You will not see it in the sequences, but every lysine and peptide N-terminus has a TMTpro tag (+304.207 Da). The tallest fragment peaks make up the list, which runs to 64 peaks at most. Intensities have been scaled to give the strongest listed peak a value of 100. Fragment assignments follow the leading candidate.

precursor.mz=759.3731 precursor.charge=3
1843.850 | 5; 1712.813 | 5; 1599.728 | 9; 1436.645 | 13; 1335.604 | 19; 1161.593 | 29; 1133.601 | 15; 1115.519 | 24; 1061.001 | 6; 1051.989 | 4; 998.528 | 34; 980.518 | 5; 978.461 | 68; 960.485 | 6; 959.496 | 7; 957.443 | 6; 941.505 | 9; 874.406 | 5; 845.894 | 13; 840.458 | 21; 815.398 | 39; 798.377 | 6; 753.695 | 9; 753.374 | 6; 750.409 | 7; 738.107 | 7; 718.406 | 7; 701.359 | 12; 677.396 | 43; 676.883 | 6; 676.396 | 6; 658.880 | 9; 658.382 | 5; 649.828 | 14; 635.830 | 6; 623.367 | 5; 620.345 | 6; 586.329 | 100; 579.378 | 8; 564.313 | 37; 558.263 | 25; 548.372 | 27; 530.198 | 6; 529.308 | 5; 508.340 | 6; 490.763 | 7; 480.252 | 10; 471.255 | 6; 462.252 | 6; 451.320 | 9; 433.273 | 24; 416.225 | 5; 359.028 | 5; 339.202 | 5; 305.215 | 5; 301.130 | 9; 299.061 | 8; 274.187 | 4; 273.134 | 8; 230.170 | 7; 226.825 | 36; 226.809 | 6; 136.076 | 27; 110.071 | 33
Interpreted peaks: 110.071: Imm-H, 136.076: Imm-Y, 273.134: internal YH-CO, 274.187: y2, 301.130: internal YH, 305.215: cleaved tag, 433.273: b1, 529.308: y5, 530.198: internal HYND, 558.263: y10++, 564.313: b2, 586.329: y6, 649.828: b8++, 677.396: b3, 701.359: y7, 753.374: precursor-H2O+++, 753.695: precursor-NH3+++, 798.377: y8-NH3, 815.398: y8, 840.458: b4, 845.894: b11++, 874.406: b12++, 941.505: b5, 957.443: b14-H2O++, 978.461: y9, 980.518: b6-H2O, 998.528: b6, 1115.519: y10, 1133.601: a7, 1161.593: b7, 1335.604: y12, 1436.645: y13, 1599.728: y14, 1712.813: y15, 1843.850: y16
Candidates, best first:
1. QMLYTGYHYNDGPSAVR | very strong
Calculated monoisotopic mass: 2275.1016 Da | Precursor error: -1.8 ppm | Bond coverage: 13 of 16 | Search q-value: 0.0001 | Observed mass: 2275.097 Da

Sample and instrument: Protease: trypsin. Instrument of acquisition: Orbitrap Fusion Lumos.